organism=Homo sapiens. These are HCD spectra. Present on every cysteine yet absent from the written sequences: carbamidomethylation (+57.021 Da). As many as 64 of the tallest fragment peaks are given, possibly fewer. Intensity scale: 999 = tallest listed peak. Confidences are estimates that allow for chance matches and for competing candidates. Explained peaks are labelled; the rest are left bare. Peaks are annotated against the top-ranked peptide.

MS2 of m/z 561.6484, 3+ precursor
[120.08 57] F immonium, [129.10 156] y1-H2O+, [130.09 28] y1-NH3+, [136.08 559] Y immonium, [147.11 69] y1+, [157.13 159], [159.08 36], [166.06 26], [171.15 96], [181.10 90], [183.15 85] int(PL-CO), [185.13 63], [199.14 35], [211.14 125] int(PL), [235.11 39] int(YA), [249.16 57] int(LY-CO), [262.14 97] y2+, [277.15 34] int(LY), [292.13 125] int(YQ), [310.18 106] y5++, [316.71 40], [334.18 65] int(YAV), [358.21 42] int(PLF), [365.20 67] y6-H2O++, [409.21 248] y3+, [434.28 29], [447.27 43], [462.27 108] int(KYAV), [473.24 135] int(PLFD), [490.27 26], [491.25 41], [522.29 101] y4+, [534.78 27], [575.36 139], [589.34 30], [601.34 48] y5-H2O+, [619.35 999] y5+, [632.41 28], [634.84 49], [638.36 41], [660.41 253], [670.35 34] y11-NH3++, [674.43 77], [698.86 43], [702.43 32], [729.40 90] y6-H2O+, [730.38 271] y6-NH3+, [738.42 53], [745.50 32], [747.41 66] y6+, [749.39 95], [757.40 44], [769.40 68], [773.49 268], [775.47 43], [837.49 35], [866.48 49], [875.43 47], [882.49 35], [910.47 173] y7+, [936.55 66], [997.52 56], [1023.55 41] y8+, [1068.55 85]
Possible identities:
#1 (ac)-RKYAVLYQPLFDK (99%)
Formula: C81H123N19O20 | Monoisotopic mass: 1681.9192 Da | Mass error: +2.5 ppm | Intensity explained: 63% | Backbone bonds with an ion: 8 of 12 | Protein match: Nucleosome assembly protein 1-like 1 (NAP1L1, P55209) | Protein positions: 104-116 | Observed mass: 1681.923 Da